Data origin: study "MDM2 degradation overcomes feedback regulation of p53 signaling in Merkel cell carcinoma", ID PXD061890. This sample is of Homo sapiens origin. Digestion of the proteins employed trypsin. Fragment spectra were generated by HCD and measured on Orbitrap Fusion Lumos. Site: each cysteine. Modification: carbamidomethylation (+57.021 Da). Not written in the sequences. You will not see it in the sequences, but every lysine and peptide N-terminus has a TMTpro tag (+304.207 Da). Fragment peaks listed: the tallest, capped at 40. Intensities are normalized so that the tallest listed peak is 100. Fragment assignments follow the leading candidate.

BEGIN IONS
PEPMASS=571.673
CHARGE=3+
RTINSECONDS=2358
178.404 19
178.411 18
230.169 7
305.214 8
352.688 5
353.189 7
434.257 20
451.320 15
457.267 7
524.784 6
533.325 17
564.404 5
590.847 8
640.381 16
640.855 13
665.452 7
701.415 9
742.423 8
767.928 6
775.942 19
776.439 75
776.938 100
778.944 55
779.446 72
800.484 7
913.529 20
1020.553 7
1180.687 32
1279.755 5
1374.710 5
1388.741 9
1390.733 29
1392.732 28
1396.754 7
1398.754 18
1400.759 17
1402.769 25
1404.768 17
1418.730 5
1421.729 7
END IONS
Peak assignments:
y8 1180.687
y5 913.529
b1 434.257
b2 533.325
y9^2 640.381
y1 451.320
b4 701.415
y8^2 590.847
intact tag 305.214
y5^2 457.267
y3 665.452
b5 800.484
y2 564.404
y9 1279.755
Best candidate: EVPAVPETLK with a sodium ion in place of a proton (+21.982 Da); the site is not settled
Match probability: 90%
Protein: Large ribosomal subunit protein uL30 (RPL7, P18124) | Neutral mass: 1711.997 Da